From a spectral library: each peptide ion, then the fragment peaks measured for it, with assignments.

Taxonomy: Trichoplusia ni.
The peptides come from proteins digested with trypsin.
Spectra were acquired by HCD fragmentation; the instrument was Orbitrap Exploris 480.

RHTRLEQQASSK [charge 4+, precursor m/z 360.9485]
m/z:129.066 y:9
m/z:129.102 y:77 label:y1-H2O
m/z:130.086 y:45 label:y1-NH3
m/z:133.590 y:29
m/z:147.113 y:51 label:y1
m/z:147.587 y:21 label:b2++
m/z:189.106 y:25 label:b3-H2O++
m/z:198.111 y:15 label:b3++
m/z:203.103 y:8
m/z:212.109 y:11
m/z:216.134 y:14 label:y2-H2O
m/z:234.145 y:51 label:y2
m/z:259.148 y:17
m/z:265.152 y:11 label:b6+++
m/z:269.124 y:9
m/z:276.162 y:28 label:b4++
m/z:296.159 y:13
m/z:298.507 y:16
m/z:301.835 y:11
m/z:302.163 y:31
m/z:307.838 y:25 label:b7+++
m/z:321.177 y:75 label:y3
m/z:331.577 y:13
m/z:332.451 y:8
m/z:332.703 y:9 label:b5++
m/z:347.931 y:23
m/z:348.181 y:15
m/z:352.193 y:9
m/z:352.434 y:13
m/z:352.684 y:11
m/z:353.522 y:14
m/z:353.591 y:29
m/z:353.791 y:18
m/z:353.992 y:11
m/z:356.996 y:22
m/z:357.195 y:42
m/z:357.395 y:20
m/z:357.596 y:15
m/z:383.228 y:27
m/z:392.214 y:36 label:y4
m/z:397.225 y:74 label:b6++
m/z:405.574 y:14
m/z:405.737 y:39
m/z:411.220 y:14
m/z:430.237 y:10
m/z:435.913 y:11
m/z:447.256 y:36
m/z:452.248 y:16 label:b7-H2O++
m/z:452.742 y:20 label:b7-NH3++
m/z:453.917 y:18
m/z:459.592 y:15
m/z:461.254 y:98 label:b7++
m/z:469.767 y:100
m/z:484.780 y:11
m/z:503.243 y:21 label:y5-NH3
m/z:511.286 y:29
m/z:516.770 y:13 label:b8-NH3++
m/z:520.771 y:8
m/z:525.283 y:31 label:b8++
m/z:529.777 y:19
m/z:543.775 y:13
m/z:573.296 y:9
m/z:578.287 y:14
m/z:587.293 y:11
Posterior probability: 0.99